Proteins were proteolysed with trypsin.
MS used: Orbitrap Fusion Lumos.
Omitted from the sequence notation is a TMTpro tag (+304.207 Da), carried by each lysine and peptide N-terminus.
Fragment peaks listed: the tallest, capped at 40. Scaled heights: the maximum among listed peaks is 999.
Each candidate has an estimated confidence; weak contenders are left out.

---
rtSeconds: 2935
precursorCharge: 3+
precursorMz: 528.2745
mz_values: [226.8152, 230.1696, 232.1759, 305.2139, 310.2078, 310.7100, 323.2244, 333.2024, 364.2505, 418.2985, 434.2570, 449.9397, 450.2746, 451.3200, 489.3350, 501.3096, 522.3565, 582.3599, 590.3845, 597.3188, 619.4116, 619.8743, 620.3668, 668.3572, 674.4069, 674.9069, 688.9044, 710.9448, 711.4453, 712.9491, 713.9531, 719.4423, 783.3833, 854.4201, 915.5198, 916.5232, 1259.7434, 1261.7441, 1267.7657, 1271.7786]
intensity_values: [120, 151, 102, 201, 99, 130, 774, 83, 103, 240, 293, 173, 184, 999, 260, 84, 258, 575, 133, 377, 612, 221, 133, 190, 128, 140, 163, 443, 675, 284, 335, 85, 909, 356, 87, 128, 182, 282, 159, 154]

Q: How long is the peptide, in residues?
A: It has 8 residues.

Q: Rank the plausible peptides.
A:
- EYADAM(ox)MK, probability 99%

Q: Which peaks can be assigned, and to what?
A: 305.2139 tag ion | 434.2570 b1 | 451.3200 y1 | 582.3599 y2 | 597.3188 b2 | 668.3572 b3 | 783.3833 b4 | 854.4201 b5

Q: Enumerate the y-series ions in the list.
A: y1 and y2.

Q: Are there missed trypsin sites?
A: Zero missed sites.